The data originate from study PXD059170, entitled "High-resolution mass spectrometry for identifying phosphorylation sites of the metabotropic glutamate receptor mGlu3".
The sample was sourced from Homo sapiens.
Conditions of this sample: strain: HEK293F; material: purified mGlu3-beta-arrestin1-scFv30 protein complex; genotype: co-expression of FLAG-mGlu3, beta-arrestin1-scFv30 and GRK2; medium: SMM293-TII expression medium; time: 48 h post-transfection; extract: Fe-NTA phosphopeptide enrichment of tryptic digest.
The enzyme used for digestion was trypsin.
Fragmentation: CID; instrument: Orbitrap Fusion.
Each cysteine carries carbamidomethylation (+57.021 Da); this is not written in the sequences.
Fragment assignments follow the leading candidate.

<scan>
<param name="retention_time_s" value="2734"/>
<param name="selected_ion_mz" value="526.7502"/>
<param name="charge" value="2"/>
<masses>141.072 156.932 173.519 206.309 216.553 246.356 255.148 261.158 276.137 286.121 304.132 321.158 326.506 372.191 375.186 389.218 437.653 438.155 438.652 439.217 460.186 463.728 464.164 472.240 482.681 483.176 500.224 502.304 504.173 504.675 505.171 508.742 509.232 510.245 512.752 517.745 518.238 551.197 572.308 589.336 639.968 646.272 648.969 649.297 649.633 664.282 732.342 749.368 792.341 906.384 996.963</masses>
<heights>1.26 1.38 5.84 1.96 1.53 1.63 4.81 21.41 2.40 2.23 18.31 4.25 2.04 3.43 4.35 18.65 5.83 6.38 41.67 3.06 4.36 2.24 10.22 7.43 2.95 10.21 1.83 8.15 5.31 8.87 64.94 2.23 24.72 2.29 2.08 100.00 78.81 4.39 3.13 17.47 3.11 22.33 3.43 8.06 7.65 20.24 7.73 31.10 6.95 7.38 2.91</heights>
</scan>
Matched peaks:
ion	m/z
y_2	261.158
a_2	276.137
b_2-H2O	286.121
b_2	304.132
y_3-NH3	372.191
y_6++	375.186
y_3	389.218
y_7++	439.217
b_3	464.164
y_4	502.304
precursor-H2O++	517.745
precursor-NH3++	518.238
b_4	551.197
y_5-NH3	572.308
y_5	589.336
b_5-H2O	646.272
b_5	664.282
y_6-NH3	732.342
y_6	749.368
b_6	792.341
b_7	906.384
Rank 1: [+27.9949]-FQCSLQNK
Est. probability: 90%
Alternatives: none
Monoisotopic mass: 1051.4757 Da; Intensity explained: 62%; Cleavages seen: 7 of 7; Protein match: Metabotropic glutamate receptor 3 (GRM3, Q14832); Protein positions: 359-366; Neutral mass: 1051.486 Da; Order not fixed by the main ion series: none